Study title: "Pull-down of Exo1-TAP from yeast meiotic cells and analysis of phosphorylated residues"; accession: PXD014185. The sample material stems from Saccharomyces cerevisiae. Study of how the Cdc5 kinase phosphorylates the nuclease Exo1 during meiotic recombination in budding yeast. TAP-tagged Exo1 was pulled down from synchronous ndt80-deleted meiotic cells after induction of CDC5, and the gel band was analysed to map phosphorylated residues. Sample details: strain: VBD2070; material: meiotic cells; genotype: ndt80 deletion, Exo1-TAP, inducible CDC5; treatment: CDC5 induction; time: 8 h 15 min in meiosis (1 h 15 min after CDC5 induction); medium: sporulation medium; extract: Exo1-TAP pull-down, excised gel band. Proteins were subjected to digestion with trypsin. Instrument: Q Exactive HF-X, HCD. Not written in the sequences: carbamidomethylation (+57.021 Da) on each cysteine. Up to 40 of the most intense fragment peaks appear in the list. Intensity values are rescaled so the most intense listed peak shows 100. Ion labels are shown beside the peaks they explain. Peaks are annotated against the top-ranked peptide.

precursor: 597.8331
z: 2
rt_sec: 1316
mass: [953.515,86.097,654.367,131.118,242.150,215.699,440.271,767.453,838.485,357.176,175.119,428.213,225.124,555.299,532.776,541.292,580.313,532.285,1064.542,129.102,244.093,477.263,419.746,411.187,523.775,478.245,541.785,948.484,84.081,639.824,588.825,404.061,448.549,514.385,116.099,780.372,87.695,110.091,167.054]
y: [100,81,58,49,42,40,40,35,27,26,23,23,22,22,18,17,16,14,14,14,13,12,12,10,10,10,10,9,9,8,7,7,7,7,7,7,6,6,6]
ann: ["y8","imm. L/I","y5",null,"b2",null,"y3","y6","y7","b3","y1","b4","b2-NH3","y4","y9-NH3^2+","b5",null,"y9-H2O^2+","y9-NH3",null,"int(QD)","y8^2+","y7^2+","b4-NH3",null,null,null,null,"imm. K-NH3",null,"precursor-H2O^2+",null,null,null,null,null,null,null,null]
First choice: LQDAIVDHKR
Confidence: 99%
Other contenders: nothing close
Modifications: none
Chemical formula: C51H87N17O16
Precursor error: -0.0 ppm
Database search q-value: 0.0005
Precursor neutral mass: 1193.652 Da
Order not fixed by the main ion series: L1-Q2, H8-K9